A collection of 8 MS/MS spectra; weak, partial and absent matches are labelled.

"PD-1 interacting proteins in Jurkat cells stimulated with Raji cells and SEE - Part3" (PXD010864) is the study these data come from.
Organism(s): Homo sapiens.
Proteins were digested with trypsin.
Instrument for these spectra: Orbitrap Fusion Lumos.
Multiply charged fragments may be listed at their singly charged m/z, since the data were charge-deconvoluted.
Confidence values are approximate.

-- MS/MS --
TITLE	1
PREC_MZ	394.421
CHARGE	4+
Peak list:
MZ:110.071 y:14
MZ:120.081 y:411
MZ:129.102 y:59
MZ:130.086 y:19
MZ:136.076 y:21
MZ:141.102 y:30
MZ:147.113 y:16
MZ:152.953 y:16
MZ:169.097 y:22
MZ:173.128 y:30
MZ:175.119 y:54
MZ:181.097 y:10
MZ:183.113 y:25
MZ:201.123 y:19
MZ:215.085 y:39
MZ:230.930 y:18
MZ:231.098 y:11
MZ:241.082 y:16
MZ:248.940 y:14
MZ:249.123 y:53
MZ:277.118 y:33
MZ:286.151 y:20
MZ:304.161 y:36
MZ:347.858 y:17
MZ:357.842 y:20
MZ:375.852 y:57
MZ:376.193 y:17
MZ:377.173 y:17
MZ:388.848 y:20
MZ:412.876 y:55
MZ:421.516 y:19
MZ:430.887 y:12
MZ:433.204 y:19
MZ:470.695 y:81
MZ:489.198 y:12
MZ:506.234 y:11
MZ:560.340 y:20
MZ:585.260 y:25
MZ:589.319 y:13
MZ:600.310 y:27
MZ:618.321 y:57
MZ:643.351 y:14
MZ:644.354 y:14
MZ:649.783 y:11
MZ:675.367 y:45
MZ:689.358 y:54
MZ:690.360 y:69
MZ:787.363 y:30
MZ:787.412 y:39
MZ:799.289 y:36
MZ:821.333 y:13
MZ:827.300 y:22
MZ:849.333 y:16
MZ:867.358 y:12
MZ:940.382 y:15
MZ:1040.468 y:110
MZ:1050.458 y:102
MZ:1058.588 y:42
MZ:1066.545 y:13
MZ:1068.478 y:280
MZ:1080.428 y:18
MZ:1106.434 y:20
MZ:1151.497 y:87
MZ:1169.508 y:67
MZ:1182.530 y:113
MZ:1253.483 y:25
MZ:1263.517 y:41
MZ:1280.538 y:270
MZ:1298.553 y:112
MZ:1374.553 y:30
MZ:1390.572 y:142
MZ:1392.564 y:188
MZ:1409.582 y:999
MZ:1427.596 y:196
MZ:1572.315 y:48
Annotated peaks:
175.119: y1 +R
304.161: y2 +E
433.204: y3 +E
799.289: y6 +AE[Cation:Ca]Q
1040.468: y8 +IK
1169.508: y9 +E
585.260: y9²⁺
1298.553: y10 +E
649.783: y10²⁺
1427.596: y11 +E
277.118: b2 +FE
286.151: y2-H2O
1151.497: y9-H2O
1280.538: y10-H2O
1409.582: y11-H2O
249.123: a2
120.081: immonium F
Sequence: FEEEIKAEQEER, carrying a calcium ion in place of two protons (+37.947 Da) at an undetermined site (probable)
From protein: EF-hand domain-containing protein D2 (EFHD2, Q96C19) | Precursor neutral mass: 1573.655 Da

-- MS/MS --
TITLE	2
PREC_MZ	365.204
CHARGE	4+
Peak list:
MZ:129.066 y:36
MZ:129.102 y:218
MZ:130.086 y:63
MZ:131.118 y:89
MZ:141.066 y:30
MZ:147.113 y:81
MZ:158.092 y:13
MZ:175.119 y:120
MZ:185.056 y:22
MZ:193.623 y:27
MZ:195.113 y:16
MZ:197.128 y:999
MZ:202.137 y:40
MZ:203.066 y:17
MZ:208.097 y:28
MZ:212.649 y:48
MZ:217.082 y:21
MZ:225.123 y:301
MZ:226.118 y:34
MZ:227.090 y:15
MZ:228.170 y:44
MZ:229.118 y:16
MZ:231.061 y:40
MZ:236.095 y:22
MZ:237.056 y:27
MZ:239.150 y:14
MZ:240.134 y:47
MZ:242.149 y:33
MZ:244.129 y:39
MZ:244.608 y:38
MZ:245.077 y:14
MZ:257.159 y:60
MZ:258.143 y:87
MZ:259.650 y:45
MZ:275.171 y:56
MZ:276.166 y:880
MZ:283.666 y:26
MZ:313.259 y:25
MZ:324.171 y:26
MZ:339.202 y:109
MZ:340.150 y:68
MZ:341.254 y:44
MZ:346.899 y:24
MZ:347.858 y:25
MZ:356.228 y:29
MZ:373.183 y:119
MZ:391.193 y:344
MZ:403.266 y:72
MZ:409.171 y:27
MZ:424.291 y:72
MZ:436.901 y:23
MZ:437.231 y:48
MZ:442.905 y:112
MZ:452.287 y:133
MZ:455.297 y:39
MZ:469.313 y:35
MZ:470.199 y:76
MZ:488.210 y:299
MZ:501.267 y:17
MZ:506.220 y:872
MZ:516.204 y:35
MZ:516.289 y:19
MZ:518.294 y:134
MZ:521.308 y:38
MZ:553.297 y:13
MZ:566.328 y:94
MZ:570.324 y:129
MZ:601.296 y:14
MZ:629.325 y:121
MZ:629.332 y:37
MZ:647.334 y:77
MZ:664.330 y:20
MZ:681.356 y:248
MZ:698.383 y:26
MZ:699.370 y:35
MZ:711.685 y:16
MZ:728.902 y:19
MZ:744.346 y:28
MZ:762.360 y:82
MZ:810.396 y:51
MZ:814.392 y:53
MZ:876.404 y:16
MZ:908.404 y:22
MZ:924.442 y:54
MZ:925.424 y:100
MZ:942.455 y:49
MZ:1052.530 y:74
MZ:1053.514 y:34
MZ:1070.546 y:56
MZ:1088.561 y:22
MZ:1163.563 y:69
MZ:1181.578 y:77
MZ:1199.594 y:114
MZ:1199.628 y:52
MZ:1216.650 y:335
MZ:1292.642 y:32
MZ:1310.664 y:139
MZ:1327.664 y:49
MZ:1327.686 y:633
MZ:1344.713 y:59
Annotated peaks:
147.113: y1 +K
275.171: y2 +Q
403.266: y3 +K
202.137: y3²⁺
518.294: y4 +D
259.650: y4²⁺
647.334: y5 +E
324.171: y5²⁺
762.360: y6 +D
876.404: y7 +N
1216.650: y10 +GK[Trimethyl]I
1344.713: y11 +Q
242.149: b2 +LQ
469.313: b4 +GK[Trimethyl]
129.102: y1-H2O
130.086: y1-NH3
257.159: y2-H2O
258.143: y2-NH3
193.623: y3-NH3²⁺
501.267: y4-NH3
629.325: y5-H2O
744.346: y6-H2O
1199.628: y10-NH3
1327.686: y11-NH3
225.123: b2-NH3
452.287: b4-NH3
341.254: internal GK[Trimethyl]I
356.228: internal QGK[Trimethyl]
455.297: internal GK[Trimethyl]IN
Sequence: LQGK[Trimethyl]INDEDKQK (probable)
From protein: Heat shock cognate 71 kDa protein (HSPA8, P11142) | Precursor neutral mass: 1456.787 Da

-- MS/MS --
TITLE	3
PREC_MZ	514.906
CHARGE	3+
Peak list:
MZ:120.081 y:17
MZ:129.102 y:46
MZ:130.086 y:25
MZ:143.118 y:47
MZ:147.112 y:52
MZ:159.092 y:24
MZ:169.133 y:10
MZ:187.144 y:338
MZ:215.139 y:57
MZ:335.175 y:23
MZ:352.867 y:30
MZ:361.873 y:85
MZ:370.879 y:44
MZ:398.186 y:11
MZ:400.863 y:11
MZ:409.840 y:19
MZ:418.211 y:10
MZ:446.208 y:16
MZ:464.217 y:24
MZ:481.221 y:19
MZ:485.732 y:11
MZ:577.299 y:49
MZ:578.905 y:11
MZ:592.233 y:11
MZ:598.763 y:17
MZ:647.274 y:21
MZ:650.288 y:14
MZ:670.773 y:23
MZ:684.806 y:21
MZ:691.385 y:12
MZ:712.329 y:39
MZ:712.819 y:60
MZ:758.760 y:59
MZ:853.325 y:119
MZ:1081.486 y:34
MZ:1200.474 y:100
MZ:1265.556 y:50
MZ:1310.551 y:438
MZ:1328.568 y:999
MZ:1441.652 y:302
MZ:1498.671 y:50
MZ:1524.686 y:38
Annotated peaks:
147.112: y1 +K
335.175: y3 +GM
464.217: y4 +E
577.299: y5 +I
485.732: y8²⁺ +LE[Cation:Ca]I
1328.568: y11 +NDE
1441.652: y12 +L
481.221: y12³⁺
215.139: b2 +TL
853.325: b7
1265.556: b11
129.102: y1-H2O
130.086: y1-NH3
446.208: y4-H2O
1081.486: y9-H2O
598.763: y10-H2O²⁺
1310.551: y11-H2O
712.329: y12-H2O²⁺
712.819: y12-NH3²⁺
187.144: a2
Sequence: TLNDELEIIEGMK, carrying a calcium ion in place of two protons (+37.947 Da) at an undetermined site (probable)
From protein: 60 kDa heat shock protein, mitochondrial (HSPD1, P10809) | Precursor neutral mass: 1541.696 Da

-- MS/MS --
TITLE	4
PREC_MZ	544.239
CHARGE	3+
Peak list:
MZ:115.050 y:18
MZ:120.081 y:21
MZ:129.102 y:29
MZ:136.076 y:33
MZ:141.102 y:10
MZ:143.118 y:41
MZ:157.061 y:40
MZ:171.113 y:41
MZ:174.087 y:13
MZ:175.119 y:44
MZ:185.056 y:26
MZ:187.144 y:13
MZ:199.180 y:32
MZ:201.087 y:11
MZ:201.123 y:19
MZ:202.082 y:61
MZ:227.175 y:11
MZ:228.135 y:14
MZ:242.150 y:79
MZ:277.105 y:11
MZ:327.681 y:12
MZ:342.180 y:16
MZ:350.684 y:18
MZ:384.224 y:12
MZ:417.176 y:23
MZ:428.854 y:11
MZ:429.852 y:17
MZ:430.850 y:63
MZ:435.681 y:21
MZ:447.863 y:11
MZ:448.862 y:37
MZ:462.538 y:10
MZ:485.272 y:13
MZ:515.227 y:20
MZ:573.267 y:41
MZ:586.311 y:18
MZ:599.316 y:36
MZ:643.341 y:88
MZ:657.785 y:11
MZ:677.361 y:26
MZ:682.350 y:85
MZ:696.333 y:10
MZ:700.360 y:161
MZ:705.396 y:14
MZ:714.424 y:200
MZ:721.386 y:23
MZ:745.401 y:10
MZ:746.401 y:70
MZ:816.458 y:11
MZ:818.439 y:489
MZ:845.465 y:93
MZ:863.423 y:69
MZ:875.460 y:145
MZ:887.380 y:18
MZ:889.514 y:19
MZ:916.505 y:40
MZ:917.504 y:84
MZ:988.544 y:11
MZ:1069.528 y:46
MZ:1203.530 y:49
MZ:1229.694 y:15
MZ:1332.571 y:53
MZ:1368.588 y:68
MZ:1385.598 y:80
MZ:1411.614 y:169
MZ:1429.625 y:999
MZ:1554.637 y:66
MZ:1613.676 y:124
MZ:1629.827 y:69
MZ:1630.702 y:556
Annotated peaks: none
Sequence: no confident match
Precursor neutral mass: 1629.695 Da

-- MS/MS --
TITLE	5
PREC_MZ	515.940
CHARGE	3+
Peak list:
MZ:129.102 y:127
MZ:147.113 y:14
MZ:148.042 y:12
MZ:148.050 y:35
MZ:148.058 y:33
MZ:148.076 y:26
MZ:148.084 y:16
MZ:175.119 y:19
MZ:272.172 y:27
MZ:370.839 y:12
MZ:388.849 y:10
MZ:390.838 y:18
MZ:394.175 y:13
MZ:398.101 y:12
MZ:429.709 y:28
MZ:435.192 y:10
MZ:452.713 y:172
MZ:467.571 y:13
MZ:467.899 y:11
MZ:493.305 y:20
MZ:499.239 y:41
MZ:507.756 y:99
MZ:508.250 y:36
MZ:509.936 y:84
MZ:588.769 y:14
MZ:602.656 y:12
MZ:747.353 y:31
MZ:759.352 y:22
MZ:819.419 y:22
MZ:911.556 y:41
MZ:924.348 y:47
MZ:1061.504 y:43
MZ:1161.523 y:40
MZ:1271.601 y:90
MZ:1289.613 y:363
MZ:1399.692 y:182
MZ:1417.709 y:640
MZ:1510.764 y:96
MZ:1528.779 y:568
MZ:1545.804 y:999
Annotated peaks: none
Sequence: none found
Precursor neutral mass: 1544.798 Da

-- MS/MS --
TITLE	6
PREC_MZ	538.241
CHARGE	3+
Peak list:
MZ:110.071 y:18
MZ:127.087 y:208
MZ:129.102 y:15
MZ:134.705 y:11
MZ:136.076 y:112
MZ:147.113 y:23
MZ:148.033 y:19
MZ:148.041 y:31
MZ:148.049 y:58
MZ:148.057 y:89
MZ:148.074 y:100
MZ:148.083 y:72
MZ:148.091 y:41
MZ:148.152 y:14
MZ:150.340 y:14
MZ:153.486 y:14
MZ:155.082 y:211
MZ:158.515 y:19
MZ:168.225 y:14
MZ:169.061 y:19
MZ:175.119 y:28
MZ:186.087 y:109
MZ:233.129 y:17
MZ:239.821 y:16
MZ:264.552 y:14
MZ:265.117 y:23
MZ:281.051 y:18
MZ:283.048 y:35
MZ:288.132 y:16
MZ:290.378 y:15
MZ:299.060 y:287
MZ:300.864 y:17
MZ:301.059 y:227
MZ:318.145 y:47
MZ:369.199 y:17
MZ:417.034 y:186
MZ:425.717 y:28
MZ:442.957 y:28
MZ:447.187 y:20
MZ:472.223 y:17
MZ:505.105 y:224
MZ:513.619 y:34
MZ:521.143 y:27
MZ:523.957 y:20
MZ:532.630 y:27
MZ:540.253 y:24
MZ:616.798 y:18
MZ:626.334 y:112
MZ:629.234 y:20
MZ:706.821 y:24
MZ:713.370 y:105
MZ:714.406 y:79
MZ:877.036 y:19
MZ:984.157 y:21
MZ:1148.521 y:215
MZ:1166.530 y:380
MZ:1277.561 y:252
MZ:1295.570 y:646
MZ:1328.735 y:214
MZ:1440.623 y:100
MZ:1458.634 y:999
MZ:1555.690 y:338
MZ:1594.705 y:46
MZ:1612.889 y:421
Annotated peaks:
175.119: y1 +R
369.199: y3 +GH
626.334: y6 +SGL
713.370: y7 +S
425.717: y8²⁺ +H
540.253: y11²⁺ +GS[Formyl]G
1166.530: y12 +S
1295.570: y13 +E
1458.634: y14 +Y
1555.690: y15 +P
155.082: b2 +GP
318.145: b3 +Y
447.187: b4 +E
233.129: y4-NH3²⁺
1148.521: y12-H2O
1277.561: y13-H2O
1440.623: y14-H2O
127.087: a2
110.071: immonium H
136.076: immonium Y
Sequence: GPYESGS[Formyl]GHSSGLGHR (favoured)
Precursor neutral mass: 1611.701 Da

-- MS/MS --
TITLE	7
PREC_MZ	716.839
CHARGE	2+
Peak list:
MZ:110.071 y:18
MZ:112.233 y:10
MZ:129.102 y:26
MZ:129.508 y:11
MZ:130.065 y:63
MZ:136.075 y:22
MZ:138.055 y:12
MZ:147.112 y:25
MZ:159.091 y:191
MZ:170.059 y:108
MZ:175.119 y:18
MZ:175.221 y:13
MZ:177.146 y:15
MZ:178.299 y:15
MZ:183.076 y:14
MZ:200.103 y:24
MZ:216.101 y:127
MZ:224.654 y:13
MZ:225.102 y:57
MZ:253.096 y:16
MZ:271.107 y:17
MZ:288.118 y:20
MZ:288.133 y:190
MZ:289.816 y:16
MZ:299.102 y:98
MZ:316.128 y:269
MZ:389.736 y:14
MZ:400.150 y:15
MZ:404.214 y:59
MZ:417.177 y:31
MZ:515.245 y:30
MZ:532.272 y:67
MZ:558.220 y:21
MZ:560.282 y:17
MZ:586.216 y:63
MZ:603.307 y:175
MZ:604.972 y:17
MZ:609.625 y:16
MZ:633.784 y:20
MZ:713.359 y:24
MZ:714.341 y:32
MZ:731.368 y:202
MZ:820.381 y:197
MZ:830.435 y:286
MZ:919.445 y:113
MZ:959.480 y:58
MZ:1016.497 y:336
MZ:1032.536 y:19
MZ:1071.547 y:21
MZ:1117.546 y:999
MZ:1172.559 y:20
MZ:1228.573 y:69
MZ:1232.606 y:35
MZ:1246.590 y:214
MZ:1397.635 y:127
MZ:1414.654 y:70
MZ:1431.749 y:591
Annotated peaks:
147.112: y1 +K
404.214: y4 +S[Formyl]AA
532.272: y5 +Q
603.307: y6 +A
731.368: y7 +Q
830.435: y8 +V
959.480: y9 +E
1016.497: y10 +G
1117.546: y11 +T
1246.590: y12 +E
316.128: b2 +WE
417.177: b3 +T
129.102: y1-H2O
515.245: y5-NH3
713.359: y7-H2O
714.341: y7-NH3
1228.573: y12-H2O
288.133: a2
200.103: internal QA
288.118: internal ETG
159.091: immonium W
Sequence: WETGEVQAQS[Formyl]AAK (probable)
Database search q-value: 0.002 | From protein: Lymphocyte-specific protein 1 (LSP1, P33241) | Precursor neutral mass: 1431.663 Da

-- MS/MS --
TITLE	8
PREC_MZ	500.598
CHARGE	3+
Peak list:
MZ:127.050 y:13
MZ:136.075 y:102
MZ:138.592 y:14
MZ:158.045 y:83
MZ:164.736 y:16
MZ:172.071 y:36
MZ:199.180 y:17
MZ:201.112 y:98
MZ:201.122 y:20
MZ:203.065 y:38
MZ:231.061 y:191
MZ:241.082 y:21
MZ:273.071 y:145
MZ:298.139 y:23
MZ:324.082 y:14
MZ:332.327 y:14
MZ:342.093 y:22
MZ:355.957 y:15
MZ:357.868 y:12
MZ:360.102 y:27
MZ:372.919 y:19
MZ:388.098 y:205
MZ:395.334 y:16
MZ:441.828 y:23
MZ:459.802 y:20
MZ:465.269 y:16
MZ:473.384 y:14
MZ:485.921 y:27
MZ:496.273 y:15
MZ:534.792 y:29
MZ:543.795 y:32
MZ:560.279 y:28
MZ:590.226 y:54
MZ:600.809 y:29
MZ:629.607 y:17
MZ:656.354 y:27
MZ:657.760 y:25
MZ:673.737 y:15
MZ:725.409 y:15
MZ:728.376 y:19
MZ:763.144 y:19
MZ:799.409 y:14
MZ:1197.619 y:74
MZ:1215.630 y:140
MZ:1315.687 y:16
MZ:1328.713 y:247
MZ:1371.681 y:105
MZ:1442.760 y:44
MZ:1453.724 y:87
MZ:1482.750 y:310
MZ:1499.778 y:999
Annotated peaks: none
Sequence: no peptide assigned
Precursor neutral mass: 1498.772 Da